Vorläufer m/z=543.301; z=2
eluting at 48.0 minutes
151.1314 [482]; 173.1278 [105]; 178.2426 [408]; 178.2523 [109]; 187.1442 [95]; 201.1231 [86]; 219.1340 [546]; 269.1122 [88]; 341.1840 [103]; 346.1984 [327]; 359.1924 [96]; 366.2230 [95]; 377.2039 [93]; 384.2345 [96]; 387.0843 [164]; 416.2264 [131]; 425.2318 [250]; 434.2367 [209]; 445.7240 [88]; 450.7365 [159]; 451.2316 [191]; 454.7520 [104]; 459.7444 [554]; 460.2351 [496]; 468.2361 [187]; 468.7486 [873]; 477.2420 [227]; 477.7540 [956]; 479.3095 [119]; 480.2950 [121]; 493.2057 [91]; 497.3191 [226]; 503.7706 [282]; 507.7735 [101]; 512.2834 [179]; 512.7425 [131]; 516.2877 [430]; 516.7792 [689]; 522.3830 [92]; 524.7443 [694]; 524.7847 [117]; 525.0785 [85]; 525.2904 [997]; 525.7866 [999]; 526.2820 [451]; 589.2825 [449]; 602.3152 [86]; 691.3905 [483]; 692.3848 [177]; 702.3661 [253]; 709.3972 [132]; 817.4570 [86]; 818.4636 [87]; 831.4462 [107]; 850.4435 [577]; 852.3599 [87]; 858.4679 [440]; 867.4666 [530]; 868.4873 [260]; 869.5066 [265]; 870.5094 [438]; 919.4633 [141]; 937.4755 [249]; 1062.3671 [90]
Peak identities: 219.1340 is y2 +SL, 377.2039 is y4 +GT, 589.2825 is y6 +PD, 702.3661 is y7 +L, 858.4679 is y8 +R, 384.2345 is b3 +QVR, 497.3191 is b4 +L, 709.3972 is b6 +PD, 867.4666 is b8 +GT, 434.2367 is b8++, 477.7540 is b9++ +S, 201.1231 is y2-H2O, 359.1924 is y4-H2O, 366.2230 is b3-H2O, 479.3095 is b4-H2O, 480.2950 is b4-NH3, 691.3905 is b6-H2O, 346.1984 is b6-H2O++, 850.4435 is b8-NH3, 425.2318 is b8-H2O++, 937.4755 is b9-NH3, 468.7486 is b9-H2O++
Proposed sequence: QVRLPDGTSL
ID confidence: high, 99%
Runners-up: none found
Mods: none
Share of listed intensity explained: 40%
Backbone bonds with an ion: 6 of 9
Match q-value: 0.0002
Taxon: Homo sapiens
Measured neutral mass: 1084.587 Da

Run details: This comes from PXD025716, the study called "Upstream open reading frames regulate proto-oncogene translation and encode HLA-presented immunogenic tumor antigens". Material from Homo sapiens was analysed. Digestion protocol: none (no protease). The fragmentation method was CID.